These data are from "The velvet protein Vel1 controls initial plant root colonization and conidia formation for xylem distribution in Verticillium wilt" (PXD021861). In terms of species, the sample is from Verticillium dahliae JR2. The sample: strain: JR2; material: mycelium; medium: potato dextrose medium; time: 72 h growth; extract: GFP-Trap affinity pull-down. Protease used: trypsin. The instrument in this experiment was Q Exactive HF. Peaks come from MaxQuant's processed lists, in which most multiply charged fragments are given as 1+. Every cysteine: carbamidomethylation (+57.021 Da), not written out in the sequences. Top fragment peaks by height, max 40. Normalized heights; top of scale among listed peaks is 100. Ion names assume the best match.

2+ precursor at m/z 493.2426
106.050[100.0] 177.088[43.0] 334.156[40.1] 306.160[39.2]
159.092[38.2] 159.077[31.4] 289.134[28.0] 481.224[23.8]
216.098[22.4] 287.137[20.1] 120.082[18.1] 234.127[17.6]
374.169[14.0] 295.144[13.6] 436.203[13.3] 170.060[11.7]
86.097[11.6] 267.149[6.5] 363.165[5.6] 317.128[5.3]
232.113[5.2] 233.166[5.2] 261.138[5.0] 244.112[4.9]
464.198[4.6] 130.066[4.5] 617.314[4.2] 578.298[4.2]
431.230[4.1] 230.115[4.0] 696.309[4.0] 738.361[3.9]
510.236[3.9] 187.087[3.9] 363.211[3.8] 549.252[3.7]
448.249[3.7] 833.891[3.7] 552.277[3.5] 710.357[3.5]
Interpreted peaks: immonium L/I 86.097 | y1 106.050 | immonium F 120.082 | y2-H2O 159.077 | immonium W 159.092 | y2 177.088 | int. SGA 216.098 | y3-H2O 230.115 | int. FF-CO 267.149 | y4-H2O 287.137 | int. FF 295.144 | a2 306.160 | b2 334.156 | y5-H2O 374.169 | b3 481.224 | b6 738.361
Shortlist:
1. WFFISGAAS (0.98)
Formula: C49H64N10O12 | Calculated mass: 984.4705 Da | Intensity explained: 73% | Bond coverage: 5 of 8 | From protein: Inorganic pyrophosphatase (BJF96_g1998, A0A2J8CCJ2) | Position in protein: 282-290 | Species: Verticillium dahliae | Residues whose order the peaks leave open: W1-F2, I4-G6